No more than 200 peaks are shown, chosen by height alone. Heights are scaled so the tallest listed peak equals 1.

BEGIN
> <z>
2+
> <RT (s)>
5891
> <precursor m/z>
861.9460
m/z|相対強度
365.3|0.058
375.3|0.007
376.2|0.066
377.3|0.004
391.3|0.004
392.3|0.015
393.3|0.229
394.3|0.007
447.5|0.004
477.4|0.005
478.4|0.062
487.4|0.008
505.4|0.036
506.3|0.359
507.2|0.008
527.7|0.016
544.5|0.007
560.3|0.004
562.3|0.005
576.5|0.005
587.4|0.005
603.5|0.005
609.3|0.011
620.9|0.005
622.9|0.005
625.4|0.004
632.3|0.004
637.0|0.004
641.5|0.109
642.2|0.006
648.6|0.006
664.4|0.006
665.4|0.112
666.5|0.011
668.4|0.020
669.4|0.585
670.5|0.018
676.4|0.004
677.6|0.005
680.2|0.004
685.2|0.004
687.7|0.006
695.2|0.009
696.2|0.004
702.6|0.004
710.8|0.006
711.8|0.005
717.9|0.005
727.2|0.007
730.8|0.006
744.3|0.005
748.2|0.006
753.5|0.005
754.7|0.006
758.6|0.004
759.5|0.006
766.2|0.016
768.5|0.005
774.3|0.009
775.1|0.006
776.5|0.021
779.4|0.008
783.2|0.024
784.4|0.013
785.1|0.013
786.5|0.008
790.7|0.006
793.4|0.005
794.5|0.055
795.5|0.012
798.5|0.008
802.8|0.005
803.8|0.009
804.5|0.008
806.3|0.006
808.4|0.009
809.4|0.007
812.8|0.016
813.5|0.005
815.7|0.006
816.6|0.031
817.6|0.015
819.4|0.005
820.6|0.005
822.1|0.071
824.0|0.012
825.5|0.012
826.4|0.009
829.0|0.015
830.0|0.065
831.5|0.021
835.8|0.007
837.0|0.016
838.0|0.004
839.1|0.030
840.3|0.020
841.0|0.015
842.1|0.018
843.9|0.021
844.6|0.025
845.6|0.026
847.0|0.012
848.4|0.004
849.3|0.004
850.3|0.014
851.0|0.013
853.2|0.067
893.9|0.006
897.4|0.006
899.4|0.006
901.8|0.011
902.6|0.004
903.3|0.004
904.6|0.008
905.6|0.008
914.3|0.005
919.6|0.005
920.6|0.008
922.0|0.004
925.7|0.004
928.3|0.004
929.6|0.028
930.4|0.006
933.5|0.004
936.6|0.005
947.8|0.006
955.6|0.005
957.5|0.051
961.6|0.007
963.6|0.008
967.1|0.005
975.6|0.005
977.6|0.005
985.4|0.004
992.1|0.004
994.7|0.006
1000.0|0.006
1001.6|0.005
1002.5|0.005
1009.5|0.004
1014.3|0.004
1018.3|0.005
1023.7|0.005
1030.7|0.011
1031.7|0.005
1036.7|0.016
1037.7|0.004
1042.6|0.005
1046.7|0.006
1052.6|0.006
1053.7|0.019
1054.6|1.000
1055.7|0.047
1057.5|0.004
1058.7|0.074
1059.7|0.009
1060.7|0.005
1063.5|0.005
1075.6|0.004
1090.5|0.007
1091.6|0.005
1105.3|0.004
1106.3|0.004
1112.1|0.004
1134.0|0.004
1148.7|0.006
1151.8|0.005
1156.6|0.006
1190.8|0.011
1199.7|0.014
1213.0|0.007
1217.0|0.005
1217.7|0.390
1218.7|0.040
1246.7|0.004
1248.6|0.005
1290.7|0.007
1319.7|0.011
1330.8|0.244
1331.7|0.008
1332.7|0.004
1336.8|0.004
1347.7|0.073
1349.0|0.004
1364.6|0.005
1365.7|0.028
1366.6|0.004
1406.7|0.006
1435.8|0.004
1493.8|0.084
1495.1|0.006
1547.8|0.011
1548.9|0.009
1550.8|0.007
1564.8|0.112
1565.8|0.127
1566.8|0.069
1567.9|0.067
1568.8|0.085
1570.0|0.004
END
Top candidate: (tmt)-YLYPYEC(cam)EK(tmt)
Estimated confidence: 99%
Modified residues: a TMT 6/10/11-plex tag on the N-terminus, carbamidomethylation on C7 and a TMT 6/10/11-plex tag on K9
Explained peaks:
  365.3 a1+
  376.2 y1+
  377.3 y1+ iso1
  393.3 b1+
  394.3 b1+ iso1
  478.4 a2+
  505.4 y2+
  506.3 b2+
  507.2 b2+ iso1
  641.5 a3+
  665.4 y3+
  666.5 y3+ iso1
  669.4 b3+
  670.5 b3+ iso1
  776.5 y4-H2O+
  794.5 y4+
  795.5 y4+ iso1
  853.2 precursor-H2O++
  929.6 b5+
  957.5 y5+
  1054.6 y6+
  1055.7 y6+ iso1
  1058.7 b6+
  1059.7 b6+ iso1
  1217.7 y7+
  1218.7 b7+
  1330.8 y8+
  1331.7 y8+ iso1
  1347.7 b8+

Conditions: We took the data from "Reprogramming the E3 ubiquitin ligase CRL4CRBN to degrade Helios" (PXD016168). Organism: Homo sapiens. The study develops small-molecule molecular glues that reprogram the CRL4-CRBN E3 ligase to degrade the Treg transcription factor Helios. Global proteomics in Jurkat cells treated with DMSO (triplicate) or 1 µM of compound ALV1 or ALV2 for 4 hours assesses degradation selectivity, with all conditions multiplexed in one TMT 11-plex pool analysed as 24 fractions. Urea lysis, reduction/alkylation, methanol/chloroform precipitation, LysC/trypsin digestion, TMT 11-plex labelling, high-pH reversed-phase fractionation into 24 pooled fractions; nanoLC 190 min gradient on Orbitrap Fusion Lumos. Conditions of this sample: run type: fraction series; strain: Jurkat; material: cells; health: T-cell acute lymphoblastic leukemia cell line; time: 4 hours; tmt channels: vehicle (DMSO) x3, ALV1 1 µM, ALV2 1 µM; fraction: 12. Enzyme: trypsin. Fragmentation by CID; spectra measured on Orbitrap Fusion Lumos. Fragment masses are of low resolution, good to about 0.5 m/z.